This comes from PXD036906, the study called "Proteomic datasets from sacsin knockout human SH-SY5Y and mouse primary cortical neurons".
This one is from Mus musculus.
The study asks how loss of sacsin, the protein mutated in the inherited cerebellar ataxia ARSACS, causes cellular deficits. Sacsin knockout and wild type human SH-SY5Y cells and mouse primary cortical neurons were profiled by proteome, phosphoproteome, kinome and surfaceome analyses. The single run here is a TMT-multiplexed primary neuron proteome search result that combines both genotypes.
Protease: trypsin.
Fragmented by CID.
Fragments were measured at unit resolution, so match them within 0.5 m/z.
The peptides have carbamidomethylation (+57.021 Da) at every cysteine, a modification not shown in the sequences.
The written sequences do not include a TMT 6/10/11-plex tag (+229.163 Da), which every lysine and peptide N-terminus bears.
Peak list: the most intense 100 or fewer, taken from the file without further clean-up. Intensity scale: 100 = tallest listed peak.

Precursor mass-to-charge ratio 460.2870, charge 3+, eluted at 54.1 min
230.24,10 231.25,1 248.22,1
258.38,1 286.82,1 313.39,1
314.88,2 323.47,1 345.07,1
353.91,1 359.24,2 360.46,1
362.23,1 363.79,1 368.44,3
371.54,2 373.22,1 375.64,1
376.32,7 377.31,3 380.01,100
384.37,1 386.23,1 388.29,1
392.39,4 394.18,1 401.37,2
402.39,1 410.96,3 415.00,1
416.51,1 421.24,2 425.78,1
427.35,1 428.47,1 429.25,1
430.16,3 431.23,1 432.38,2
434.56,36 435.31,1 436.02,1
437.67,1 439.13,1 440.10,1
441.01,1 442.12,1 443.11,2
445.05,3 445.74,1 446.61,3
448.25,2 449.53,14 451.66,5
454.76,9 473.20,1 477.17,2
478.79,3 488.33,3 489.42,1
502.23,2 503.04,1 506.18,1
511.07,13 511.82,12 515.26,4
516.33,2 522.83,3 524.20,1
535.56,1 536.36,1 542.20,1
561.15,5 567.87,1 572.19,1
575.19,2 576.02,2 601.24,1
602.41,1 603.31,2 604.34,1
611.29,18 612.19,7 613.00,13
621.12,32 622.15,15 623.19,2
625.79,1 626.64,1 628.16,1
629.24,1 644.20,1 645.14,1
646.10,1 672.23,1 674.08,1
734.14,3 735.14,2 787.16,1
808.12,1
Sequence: EFDLLRK, probability 85%; something else, probability 15%
PTMs: only the fixed ones | Elemental formula: C58[13C]8H109N13[15N]2O16 | Calculated monoisotopic mass: 1377.8386 Da | Precursor error: +0.4 ppm | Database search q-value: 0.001 | Order not shown by the fragments: F2-D3, L5-R6
Peak assignments:
380.01,y4++
621.12,b3+
622.15,b3+ isotope
511.07,y6++
376.32,y1+
515.26,y2-NH3+
734.14,b4+
516.33,y2-NH3+ isotope